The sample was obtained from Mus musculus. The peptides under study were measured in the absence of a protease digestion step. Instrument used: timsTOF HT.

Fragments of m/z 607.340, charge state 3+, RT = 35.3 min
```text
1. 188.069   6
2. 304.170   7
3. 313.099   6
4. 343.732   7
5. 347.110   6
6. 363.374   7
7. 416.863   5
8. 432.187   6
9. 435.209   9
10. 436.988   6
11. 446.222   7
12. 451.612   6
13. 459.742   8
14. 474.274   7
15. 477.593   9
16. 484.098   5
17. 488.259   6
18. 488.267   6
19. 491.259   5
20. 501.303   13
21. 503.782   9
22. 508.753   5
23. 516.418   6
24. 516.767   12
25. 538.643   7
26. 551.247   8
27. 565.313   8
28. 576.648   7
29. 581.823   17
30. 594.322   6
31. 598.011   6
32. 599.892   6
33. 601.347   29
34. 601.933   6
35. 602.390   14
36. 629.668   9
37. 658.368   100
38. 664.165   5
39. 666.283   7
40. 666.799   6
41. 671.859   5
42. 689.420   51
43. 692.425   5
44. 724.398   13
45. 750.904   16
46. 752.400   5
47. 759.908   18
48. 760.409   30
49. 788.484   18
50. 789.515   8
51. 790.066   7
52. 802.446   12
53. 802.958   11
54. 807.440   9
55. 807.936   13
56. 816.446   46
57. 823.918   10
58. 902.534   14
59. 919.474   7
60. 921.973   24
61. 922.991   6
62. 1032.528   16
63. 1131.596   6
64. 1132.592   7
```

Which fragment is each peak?
432.19  internal GPYN
459.74  b8²⁺
488.26  b4
516.77  b9²⁺
581.82  y11²⁺
601.35  b5
602.39  y6
658.37  b6
689.42  y7
724.40  b13²⁺
750.90  b14-H2O²⁺
759.91  b14²⁺
760.41  b14²⁺+i
788.48  y8
807.44  b15-H2O²⁺
807.94  b15-NH3²⁺
816.45  b15²⁺
902.53  y9
1032.53  b9
1131.60  b10
1132.59  b10+i

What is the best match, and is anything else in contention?
RFPSLGPYNVSKTALLG
Chance of being right: 99%
Alternative assignments: nothing close